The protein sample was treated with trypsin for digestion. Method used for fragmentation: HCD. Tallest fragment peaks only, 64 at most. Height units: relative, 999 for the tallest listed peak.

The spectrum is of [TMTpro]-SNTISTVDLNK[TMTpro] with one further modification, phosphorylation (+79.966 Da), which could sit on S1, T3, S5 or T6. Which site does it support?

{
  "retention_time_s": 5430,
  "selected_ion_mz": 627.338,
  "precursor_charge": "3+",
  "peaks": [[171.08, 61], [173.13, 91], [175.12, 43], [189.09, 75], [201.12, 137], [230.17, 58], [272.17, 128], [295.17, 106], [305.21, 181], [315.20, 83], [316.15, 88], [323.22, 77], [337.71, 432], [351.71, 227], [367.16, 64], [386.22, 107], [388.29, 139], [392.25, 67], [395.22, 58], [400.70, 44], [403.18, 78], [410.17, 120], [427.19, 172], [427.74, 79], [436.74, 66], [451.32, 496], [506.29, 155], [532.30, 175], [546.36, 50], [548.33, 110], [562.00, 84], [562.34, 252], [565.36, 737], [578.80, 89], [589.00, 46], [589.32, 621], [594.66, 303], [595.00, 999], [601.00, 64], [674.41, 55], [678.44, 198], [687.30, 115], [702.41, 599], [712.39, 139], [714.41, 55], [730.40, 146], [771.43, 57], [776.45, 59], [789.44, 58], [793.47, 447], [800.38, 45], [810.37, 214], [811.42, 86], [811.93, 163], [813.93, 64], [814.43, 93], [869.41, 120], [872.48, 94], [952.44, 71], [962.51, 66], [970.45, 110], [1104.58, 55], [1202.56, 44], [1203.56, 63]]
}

Supporting ion data: b1 at 392.25 and b2 at 506.29. Fit: T3, not S1. Evidence: b3 at 687.30 and b4 at 800.38. Fits T3. Does not fit S5. b3 at 687.30 and b4 at 800.38: consistent with T3, not with T6. Position of the modification: T3. Written out: [TMTpro]-SNT[Phospho]ISTVDLNK[TMTpro].

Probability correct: 98%
Peak assignments: ST-H2O internal (171.08); IS-CO internal (173.13); ST internal (189.09); IS internal (201.12); cleaved tag (305.21); TVD internal (316.15); b1 (392.25); STVD internal (403.18); y1 (451.32); b2 (506.29); y7-NH3 2+ (532.30); y2-NH3 (548.33); y2 (565.36); b3-H3PO4 (589.32); y3 (678.44); b3 (687.30); b4-H3PO4 (702.41); y4-NH3 (776.45); b5-H3PO4 (789.44); y4 (793.47); b4 (800.38); b5-H2O (869.41); b6-H2O (970.45); b8-H3PO4 (1104.58); b8 (1202.56); b8 13C (1203.56)